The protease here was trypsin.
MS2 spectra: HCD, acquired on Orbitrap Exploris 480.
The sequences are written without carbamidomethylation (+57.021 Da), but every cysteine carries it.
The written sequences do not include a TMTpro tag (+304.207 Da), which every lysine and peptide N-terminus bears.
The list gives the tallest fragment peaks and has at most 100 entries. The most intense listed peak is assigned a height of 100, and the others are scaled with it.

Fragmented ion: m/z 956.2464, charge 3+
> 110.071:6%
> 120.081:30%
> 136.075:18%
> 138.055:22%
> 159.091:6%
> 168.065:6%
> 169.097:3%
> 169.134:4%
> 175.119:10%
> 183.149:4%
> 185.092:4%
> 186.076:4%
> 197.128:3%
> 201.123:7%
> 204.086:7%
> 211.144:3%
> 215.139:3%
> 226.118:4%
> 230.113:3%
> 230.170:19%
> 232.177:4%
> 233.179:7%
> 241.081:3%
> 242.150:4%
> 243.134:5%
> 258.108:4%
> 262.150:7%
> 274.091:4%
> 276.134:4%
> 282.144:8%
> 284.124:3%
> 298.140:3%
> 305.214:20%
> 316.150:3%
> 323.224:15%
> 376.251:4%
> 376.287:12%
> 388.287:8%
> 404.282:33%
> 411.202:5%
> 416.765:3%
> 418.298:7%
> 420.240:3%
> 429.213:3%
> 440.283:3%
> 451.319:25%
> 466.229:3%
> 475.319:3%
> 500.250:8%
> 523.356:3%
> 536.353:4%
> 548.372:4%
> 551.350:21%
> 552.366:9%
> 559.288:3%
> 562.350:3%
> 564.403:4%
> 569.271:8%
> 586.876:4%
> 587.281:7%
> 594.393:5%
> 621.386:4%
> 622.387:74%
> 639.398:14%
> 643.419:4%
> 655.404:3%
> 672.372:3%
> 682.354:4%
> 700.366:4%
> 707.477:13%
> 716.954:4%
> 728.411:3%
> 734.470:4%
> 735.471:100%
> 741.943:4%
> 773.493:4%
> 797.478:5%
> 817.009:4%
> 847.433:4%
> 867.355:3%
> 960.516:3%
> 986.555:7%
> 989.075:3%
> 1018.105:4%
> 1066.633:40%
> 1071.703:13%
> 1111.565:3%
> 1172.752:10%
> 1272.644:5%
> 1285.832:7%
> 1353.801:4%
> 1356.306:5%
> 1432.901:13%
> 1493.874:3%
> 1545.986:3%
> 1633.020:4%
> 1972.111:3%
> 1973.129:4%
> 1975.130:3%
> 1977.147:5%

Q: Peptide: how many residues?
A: Number of residues: 18.

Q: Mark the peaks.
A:
m/z 735.471: b4
m/z 622.387: b3
m/z 1066.633: y14 2+
m/z 404.282: b1
m/z 120.081: Imm-F
m/z 451.319: y1
m/z 551.350: b2
m/z 305.214: intact tag
m/z 639.398: y3
m/z 1432.901: y7
m/z 1071.703: y4
m/z 707.477: a4
m/z 376.287: a1
m/z 1172.752: y5
m/z 552.366: y2
m/z 500.250: internal PPSFA
m/z 282.144: internal PPS
m/z 1285.832: y6
m/z 201.123: internal SI
m/z 587.281: internal PPSFAS
m/z 594.393: a3
m/z 1633.020: y9
m/z 586.876: y5 2+
m/z 1018.105: y13 2+
m/z 183.149: internal IP-CO
m/z 716.954: y7 2+
m/z 185.092: internal PS
m/z 536.353: y4 2+
m/z 643.419: y6 2+
m/z 817.009: y9 2+
m/z 621.386: y3-H2O
m/z 734.470: internal LTKS
m/z 773.493: y8 2+
m/z 211.144: internal IP
m/z 429.213: internal PPSF
m/z 1545.986: y8
m/z 215.139: internal LT
m/z 523.356: a2
m/z 197.128: internal LT-H2O

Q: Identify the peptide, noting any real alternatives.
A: VFAIPPSFASIFLTKSTK
Confidence: 0.99
Lower-ranked matches: none found

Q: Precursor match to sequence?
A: Taking 956.2469 as the calculated m/z, the error equals -0.6 ppm.